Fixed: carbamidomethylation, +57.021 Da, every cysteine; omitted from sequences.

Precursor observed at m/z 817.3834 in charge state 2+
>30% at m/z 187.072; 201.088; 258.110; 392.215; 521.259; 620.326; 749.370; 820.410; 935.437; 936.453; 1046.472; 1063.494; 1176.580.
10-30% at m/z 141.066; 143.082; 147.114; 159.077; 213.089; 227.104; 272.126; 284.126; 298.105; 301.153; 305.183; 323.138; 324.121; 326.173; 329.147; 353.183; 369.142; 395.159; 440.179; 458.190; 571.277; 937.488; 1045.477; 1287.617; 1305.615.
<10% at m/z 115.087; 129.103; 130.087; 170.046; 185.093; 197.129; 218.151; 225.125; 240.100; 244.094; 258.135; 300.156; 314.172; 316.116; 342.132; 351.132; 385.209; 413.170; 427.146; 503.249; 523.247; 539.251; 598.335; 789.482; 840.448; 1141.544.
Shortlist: {"GEAAELQDAEVESSAK": "firm"}
Theoretical neutral mass: 1632.7479 Da | Precursor error: +2.7 ppm | Source protein: Opioid growth factor receptor (OGFR, Q9NZT2) | Location: 658-673 | Observed mass: 1632.752 Da
Assignments:
y1	147.11
y2	218.15
y3	305.18
y4	392.22
y5	521.26
y6	620.33
y7	749.37
y8	820.41
y9	935.44
y10	1063.49
y11	1176.58
y12	1305.62
b2	187.07
b3	258.11
b4	329.15
b5	458.19
b6	571.28
y1-H2O	129.10
y1-NH3	130.09
y5-H2O	503.25
y10-H2O	1045.48
y10-NH3	1046.47
y10-H2O 2+	523.25
y12-H2O	1287.62
b3-H2O	240.10
b5-H2O	440.18
a2	159.08
a4	301.15
int(AA-CO)	115.09
int(AA)	143.08
int(EA)	201.09
int(QD)	244.09
int(EAA)	272.13
int(DAE-H2O)	298.11
int(AEV)	300.16
int(AEL)	314.17
int(DAE)	316.12
int(AAEL)	385.21

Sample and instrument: Species: Homo sapiens. Fragmentation type: HCD.